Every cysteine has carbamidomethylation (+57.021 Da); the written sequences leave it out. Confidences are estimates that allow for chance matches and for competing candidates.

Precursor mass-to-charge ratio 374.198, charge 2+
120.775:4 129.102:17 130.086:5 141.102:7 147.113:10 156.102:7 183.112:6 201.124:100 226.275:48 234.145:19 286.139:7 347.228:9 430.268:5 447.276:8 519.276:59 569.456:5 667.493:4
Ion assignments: 201.124 [a2] | 519.276 [y5] | 234.145 [y2] | 129.102 [y1-H2O] | 147.113 [y1] | 347.228 [y3] | 286.139 [b3] | 130.086 [y1-NH3]
Proposed sequence: DIGDLSK - 0.99
Mods: none; Formula: C31H54N8O13; Matched intensity: 70%; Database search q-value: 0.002; Protein: Cyanobacterial aminoacyl-tRNA synthetase CAAD domain-containing protein (CHLRE_05g233950v5, A0A2K3DRS1); Location: 132-138; Organism: Chlamydomonas reinhardtii; Measured neutral mass: 746.381 Da

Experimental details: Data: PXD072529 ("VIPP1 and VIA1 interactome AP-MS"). The study covers Synechocystis sp. PCC 6803 and Chlamydomonas reinhardtii. Recorded for this sample: extract: co-immunoprecipitation eluate, in-gel trypsin digest. Proteolysis was carried out with trypsin. Fragmentation technique: HCD.